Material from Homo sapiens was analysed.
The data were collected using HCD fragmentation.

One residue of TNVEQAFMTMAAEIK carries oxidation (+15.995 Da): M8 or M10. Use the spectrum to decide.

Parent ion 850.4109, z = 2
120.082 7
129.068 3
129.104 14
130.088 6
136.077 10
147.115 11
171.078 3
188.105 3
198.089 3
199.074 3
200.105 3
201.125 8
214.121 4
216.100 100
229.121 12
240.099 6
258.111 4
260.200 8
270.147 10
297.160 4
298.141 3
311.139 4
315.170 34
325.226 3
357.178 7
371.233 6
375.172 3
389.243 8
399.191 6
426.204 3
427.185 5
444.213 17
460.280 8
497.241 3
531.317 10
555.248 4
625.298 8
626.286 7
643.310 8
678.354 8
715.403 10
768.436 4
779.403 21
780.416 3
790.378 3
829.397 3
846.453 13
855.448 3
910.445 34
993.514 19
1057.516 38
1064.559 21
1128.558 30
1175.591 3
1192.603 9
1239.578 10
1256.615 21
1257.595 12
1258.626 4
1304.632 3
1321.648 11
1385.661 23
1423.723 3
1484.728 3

The modification must be on M10, not on M8, to fit y6 at 678.354 and y7 at 779.403. TNVEQAFMTM(ox)AAEIK, with M10 as the site.

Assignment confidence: 99%
Ions assigned:
ion	m/z
imm F	120.08
y1-H2O	129.10
y1-NH3	130.09
y1	147.12
a2	188.11
b2-H2O	198.09
b2-NH3	199.07
int QA	200.11
int VE-CO	201.13
int NV	214.12
b2	216.10
int VE	229.12
int EQ-H2O	240.10
int EQ	258.11
y2	260.20
b3-H2O	297.16
b3-NH3	298.14
b3	315.17
int VEQ	357.18
y3-H2O	371.23
y3	389.24
b4-H2O	426.20
b4-NH3	427.19
b4	444.21
y4	460.28
y5	531.32
b5-NH3	555.25
b6-H2O	625.30
b6-NH3	626.29
b6	643.31
y6	678.35
y7-CH4SO	715.40
y7	779.40
b7	790.38
y8-CH4SO	846.45
y8	910.45
y9-CH4SO	993.51
y9	1057.52
y10-CH4SO	1064.56
y10	1128.56
y11-NH3	1239.58
y11	1256.62
y12	1385.66
y13	1484.73